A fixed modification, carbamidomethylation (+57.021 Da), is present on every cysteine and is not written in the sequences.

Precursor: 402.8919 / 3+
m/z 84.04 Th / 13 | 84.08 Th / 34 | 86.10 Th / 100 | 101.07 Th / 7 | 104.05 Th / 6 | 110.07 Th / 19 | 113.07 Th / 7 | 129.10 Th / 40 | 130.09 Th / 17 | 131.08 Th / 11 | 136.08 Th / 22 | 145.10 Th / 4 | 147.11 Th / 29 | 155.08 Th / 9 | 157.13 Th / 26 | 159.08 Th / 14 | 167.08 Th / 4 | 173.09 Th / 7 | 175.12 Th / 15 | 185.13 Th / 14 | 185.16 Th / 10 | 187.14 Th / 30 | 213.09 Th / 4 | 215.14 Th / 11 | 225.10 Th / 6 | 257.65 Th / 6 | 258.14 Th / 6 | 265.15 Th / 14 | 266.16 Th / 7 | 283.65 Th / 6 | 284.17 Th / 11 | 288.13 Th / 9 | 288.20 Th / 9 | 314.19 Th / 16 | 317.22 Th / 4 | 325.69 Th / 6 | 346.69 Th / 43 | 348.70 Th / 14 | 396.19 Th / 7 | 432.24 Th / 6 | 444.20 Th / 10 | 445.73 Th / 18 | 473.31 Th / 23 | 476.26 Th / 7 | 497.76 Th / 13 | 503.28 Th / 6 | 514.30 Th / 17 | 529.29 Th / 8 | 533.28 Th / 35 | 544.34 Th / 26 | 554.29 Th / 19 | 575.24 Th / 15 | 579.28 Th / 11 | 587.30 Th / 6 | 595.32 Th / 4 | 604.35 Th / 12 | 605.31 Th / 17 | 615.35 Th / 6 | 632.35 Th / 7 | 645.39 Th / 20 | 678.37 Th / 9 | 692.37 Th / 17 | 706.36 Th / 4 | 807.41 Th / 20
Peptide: VLGRDHPDVAK (99%)
Mods: none; Calculated mass: 1205.6517 Da; Bond coverage: 6 of 10; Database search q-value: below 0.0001; Measured neutral mass: 1205.654 Da
What each peak is:
m/z 84.04 Th / 13 = ? | 84.08 Th / 34 = imm(K-NH3) | 86.10 Th / 100 = imm(L/I) | 101.07 Th / 7 = ? | 104.05 Th / 6 = ? | 110.07 Th / 19 = imm(H) | 113.07 Th / 7 = ? | 129.10 Th / 40 = y1-H2O | 130.09 Th / 17 = y1-NH3 | 131.08 Th / 11 = ? | 136.08 Th / 22 = ? | 145.10 Th / 4 = ? | 147.11 Th / 29 = y1 | 155.08 Th / 9 = ? | 157.13 Th / 26 = ? | 159.08 Th / 14 = ? | 167.08 Th / 4 = ? | 173.09 Th / 7 = ? | 175.12 Th / 15 = ? | 185.13 Th / 14 = ? | 185.16 Th / 10 = a2 | 187.14 Th / 30 = ? | 213.09 Th / 4 = ? | 215.14 Th / 11 = ? | 225.10 Th / 6 = ? | 257.65 Th / 6 = ? | 258.14 Th / 6 = ? | 265.15 Th / 14 = y5^2 | 266.16 Th / 7 = ? | 283.65 Th / 6 = ? | 284.17 Th / 11 = ? | 288.13 Th / 9 = ? | 288.20 Th / 9 = ? | 314.19 Th / 16 = ? | 317.22 Th / 4 = y3 | 325.69 Th / 6 = ? | 346.69 Th / 43 = ? | 348.70 Th / 14 = ? | 396.19 Th / 7 = ? | 432.24 Th / 6 = y4 | 444.20 Th / 10 = ? | 445.73 Th / 18 = b8^2 | 473.31 Th / 23 = ? | 476.26 Th / 7 = ? | 497.76 Th / 13 = y9^2 | 503.28 Th / 6 = ? | 514.30 Th / 17 = ? | 529.29 Th / 8 = y5 | 533.28 Th / 35 = ? | 544.34 Th / 26 = ? | 554.29 Th / 19 = y10^2 | 575.24 Th / 15 = ? | 579.28 Th / 11 = ? | 587.30 Th / 6 = ? | 595.32 Th / 4 = ? | 604.35 Th / 12 = ? | 605.31 Th / 17 = ? | 615.35 Th / 6 = ? | 632.35 Th / 7 = ? | 645.39 Th / 20 = ? | 678.37 Th / 9 = b6 | 692.37 Th / 17 = ? | 706.36 Th / 4 = ? | 807.41 Th / 20 = ?

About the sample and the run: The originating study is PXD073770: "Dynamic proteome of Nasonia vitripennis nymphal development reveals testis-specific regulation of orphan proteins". Sample source (organism): Nasonia vitripennis. Digestion enzyme: trypsin. The experiment used Q Exactive HF as its mass spectrometer.